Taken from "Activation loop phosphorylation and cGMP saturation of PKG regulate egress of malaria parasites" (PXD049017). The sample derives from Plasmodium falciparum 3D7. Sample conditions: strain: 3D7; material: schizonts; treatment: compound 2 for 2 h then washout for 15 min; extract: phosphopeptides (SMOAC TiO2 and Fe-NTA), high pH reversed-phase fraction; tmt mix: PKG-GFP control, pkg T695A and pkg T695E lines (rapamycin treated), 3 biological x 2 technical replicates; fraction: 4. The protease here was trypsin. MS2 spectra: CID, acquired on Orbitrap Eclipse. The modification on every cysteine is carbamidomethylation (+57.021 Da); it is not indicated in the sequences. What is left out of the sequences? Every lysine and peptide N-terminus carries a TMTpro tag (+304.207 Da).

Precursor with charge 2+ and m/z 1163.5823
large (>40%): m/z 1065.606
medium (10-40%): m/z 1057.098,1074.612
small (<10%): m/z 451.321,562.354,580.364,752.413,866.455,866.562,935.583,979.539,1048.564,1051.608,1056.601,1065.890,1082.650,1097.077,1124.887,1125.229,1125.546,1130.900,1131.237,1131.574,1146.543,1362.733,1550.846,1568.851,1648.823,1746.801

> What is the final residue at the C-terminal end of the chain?
Lysine (K)

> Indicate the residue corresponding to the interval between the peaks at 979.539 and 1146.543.
Observed 167.004, residue mass 166.998, matched to serine (S) with phosphorylation.

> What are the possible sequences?
EKS(ph)FS(ph)INGDEK [almost certain]

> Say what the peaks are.
y1+ = 451.321; y2+ = 580.364; y4+ = 752.413; y5+ = 866.455; y6+ = 979.539; y7+ = 1146.543; b2+ = 866.562; b9+ = 1746.801; y2-H2O+ = 562.354; y7-H3PO4+ = 1048.564; b3-H3PO4+ = 935.583; b4-H3PO4+ = 1082.650; b6-H3PO4+ = 1362.733; b9-H3PO4+ = 1648.823

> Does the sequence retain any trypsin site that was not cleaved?
Missed cleavages: 1; C-terminal to K2.